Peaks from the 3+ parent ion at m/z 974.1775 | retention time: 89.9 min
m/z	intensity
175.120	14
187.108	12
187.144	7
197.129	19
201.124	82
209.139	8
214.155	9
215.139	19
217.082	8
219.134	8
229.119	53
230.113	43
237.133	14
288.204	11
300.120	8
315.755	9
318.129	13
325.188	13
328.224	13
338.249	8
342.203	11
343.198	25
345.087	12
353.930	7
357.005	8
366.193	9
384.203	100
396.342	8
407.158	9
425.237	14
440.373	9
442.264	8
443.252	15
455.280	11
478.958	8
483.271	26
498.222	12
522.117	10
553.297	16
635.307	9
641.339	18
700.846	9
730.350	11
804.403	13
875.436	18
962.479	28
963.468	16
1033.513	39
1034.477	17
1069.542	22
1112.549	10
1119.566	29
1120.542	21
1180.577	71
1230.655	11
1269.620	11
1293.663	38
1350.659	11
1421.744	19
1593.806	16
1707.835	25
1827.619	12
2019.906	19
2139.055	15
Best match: DIITQIVTSEINGDKIFASAYSHELR
Confidence in the match: 99%
Not ruled out: none found
Elemental formula: C129H206N34O43
Calculated mass: 2919.4978 Da
Mass error: +4.4 ppm
Backbone bonds with an ion: 14 of 25
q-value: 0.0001
Species: Madurella mycetomatis
Order not shown by the fragments: D1-I2, Q5-V7, T8-N12, G13-K15, S22-E24
Assignments: [(175.12, "y1"), (288.20, "y2"), (641.34, "y5"), (804.40, "y6"), (875.44, "y7"), (962.48, "y8"), (1033.51, "y9"), (1180.58, "y10"), (1293.66, "y11"), (1593.81, "y14"), (1069.54, "y19^2"), (229.12, "b2"), (342.20, "b3"), (443.25, "b4"), (425.24, "b4-H2O"), (553.30, "b5-H2O"), (201.12, "a2"), (187.14, "int IT-CO"), (197.13, "int IT-H2O"), (215.14, "int IT"), (217.08, "int SE"), (230.11, "int TQ"), (300.12, "int TSE-H2O"), (318.13, "int TSE"), (325.19, "int ITQ-H2O"), (328.22, "int IIT"), (343.20, "int ITQ")]

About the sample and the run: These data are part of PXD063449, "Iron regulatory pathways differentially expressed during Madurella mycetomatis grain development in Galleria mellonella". Species: Madurella mycetomatis. Proteins were cut into peptides with trypsin. Which instrument and fragmentation? Q Exactive and HCD.